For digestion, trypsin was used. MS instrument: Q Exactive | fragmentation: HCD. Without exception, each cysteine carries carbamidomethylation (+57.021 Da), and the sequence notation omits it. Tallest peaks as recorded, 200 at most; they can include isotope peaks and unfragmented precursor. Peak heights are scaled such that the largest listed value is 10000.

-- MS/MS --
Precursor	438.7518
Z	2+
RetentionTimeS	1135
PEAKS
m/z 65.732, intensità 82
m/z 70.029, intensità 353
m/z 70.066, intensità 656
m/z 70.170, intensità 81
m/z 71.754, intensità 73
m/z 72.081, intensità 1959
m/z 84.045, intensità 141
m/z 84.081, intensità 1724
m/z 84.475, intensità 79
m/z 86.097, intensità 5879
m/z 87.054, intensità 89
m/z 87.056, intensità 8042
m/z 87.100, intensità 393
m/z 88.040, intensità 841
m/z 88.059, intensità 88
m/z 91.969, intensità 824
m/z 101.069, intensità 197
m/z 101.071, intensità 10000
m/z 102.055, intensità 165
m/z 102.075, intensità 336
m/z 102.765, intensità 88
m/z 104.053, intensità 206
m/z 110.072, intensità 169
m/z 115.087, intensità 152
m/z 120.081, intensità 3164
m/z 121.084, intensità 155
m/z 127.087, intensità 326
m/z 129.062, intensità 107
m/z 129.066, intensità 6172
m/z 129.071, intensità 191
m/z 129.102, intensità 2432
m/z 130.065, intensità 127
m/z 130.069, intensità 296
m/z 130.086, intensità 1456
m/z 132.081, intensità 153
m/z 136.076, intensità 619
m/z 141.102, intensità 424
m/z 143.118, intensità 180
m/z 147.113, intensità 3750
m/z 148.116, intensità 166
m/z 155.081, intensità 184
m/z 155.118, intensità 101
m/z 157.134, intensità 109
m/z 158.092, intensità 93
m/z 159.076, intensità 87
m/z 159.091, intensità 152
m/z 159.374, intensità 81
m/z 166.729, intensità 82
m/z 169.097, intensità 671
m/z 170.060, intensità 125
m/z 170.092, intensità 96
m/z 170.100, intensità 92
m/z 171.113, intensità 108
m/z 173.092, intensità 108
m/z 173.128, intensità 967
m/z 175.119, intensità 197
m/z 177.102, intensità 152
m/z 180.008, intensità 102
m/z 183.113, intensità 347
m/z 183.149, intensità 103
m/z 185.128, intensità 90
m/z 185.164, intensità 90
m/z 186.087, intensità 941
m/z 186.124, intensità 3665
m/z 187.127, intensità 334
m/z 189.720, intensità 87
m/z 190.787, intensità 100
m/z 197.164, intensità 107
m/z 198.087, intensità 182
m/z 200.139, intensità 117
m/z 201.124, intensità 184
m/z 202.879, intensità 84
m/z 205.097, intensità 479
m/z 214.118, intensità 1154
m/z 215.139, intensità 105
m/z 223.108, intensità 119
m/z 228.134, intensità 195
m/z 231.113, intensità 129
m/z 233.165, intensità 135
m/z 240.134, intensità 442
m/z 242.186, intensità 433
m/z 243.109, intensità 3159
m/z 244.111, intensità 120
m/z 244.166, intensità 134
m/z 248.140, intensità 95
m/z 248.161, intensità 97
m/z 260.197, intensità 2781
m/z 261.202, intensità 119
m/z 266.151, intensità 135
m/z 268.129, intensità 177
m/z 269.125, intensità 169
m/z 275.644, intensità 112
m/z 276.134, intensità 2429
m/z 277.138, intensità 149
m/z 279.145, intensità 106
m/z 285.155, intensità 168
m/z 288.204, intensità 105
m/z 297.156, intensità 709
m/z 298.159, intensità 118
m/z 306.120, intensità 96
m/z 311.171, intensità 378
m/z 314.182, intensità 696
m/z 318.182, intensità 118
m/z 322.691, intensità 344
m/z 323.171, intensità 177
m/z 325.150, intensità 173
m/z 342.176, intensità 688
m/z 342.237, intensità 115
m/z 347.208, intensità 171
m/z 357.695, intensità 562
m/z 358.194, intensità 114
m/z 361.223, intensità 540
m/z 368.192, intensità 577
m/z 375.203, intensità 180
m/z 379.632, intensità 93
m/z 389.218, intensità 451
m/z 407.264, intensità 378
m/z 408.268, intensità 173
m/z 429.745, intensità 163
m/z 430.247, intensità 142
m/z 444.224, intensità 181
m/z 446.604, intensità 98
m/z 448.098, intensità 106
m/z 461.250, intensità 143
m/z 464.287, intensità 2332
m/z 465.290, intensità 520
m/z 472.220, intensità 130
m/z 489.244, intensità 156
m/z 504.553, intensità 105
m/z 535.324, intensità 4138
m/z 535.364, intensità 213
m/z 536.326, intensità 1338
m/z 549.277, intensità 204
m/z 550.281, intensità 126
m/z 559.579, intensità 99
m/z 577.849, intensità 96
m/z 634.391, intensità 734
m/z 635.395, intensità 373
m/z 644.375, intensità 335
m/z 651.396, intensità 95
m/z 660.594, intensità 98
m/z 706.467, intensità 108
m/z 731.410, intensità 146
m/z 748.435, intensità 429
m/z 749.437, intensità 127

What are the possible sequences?
GANVAGFLK
Certainty: 0.99

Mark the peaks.
72.08 -> Imm-V, 84.08 -> Imm-K-NH3, 86.10 -> Imm-L/I, 87.06 -> Imm-N, 87.10 -> Imm-L/I iso1, 88.06 -> Imm-N iso1, 101.07 -> a2, 102.08 -> a2 iso1, 120.08 -> Imm-F, 121.08 -> Imm-F iso1, 129.07 -> b2, 129.10 -> y1-H2O, 130.09 -> y1-NH3, 143.12 -> int VA-CO, 147.11 -> y1, 148.12 -> y1 iso1, 158.09 -> int AN-CO, 171.11 -> int VA, 177.10 -> int GF-CO, 186.09 -> int AN, 186.12 -> int NV-CO, 187.13 -> int NV-CO iso1, 205.10 -> int GF, 214.12 -> int NV, 228.13 -> int VAG, 242.19 -> y2-H2O, 243.11 -> b3, 244.11 -> b3 iso1, 260.20 -> y2, 261.20 -> y2 iso1, 276.13 -> int AGF, 277.14 -> int AGF iso1, 285.16 -> int ANV, 314.18 -> a4, 318.18 -> int GFL, 325.15 -> b4-NH3, 342.18 -> b4, 375.20 -> int VAGF, 389.22 -> int AGFL, 407.26 -> y3, 408.27 -> y3 iso1, 429.75 -> precursor-H2O^2, 430.25 -> precursor-H2O^2 iso1, 464.29 -> y4, 465.29 -> y4 iso1, 535.32 -> y5, 536.33 -> y5 iso1, 634.39 -> y6, 635.40 -> y6 iso1, 731.41 -> y7-NH3, 748.44 -> y7, 749.44 -> y7 iso1

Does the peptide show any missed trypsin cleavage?
Missed cleavages: none.

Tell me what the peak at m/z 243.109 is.
The ion b3 gives the peak at m/z 243.109; it corresponds to the first 3 residues (GAN), charge 1+.

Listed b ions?
b2, b3 and b4.